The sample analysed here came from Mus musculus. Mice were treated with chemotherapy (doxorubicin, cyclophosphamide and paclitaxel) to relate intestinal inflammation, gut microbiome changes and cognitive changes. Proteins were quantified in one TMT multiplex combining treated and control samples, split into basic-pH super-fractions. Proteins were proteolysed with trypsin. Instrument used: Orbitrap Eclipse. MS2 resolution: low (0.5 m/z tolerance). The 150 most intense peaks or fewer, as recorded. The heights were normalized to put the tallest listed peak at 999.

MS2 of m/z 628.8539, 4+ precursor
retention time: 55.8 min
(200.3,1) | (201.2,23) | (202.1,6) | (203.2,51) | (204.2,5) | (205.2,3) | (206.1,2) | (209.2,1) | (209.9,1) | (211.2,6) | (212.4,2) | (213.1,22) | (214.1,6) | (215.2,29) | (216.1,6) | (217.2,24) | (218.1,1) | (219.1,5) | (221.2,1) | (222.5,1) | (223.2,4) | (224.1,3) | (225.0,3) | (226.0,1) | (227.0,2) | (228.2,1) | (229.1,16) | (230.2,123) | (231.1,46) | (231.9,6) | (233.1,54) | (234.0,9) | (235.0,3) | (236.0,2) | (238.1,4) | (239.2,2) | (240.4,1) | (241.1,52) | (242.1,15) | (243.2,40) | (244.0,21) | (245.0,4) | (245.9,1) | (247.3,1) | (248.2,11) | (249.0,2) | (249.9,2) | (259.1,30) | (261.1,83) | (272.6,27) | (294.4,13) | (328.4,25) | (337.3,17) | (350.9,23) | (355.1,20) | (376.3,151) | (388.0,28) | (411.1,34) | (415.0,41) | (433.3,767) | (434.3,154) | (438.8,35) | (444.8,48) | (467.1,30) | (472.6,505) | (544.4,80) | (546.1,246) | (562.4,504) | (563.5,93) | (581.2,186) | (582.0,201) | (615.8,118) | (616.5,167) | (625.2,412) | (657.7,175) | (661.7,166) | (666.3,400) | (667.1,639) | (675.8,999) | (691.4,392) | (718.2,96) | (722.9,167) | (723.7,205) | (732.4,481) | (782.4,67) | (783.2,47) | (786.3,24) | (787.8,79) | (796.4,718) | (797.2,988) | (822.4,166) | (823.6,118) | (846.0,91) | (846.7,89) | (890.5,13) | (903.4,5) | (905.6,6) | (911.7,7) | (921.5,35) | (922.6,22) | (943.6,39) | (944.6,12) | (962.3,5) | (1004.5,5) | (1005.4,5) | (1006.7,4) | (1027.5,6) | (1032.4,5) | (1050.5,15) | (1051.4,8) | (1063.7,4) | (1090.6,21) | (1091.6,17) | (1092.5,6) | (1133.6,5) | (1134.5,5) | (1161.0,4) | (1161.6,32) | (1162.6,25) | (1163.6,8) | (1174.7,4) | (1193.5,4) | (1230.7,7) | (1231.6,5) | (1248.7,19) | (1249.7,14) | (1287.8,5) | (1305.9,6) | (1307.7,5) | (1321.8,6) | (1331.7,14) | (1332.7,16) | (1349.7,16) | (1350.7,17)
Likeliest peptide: (tmt)-K(tmt)LQDFASTIEVMEEGK(tmt) (confidence 99%)
Modified residues: a TMT 6/10/11-plex tag on the N-terminus, a TMT 6/10/11-plex tag on K1 and a TMT 6/10/11-plex tag on K16 | Precursor error: +0.1 ppm | Backbone bonds with an ion: 14 of 15 | Protein's organism: Mus musculus | Measured neutral mass: 2511.386 Da
Peak labels:
b8++	675.8
y2+	433.3
b10++	796.4
b4++	472.6
y3+	562.4
b9++	732.4
b7++	625.2
y4+	691.4
b5++	546.1
b6++	581.2
b9-H2O++	722.9
y5+	822.4
y2+ M+1	434.3
y1+	376.3
y3+ M+1	563.5
b11++	846.0
y3-H2O+	544.4
b3++	415.0
b4+	943.6
y6+	921.5
b6+	1161.6
b6+ M+1	1162.6
y2++	217.2
b2++	350.9
y6+ M+1	922.6
b5+	1090.6
b5+ M+1	1091.6
b4+ M+1	944.6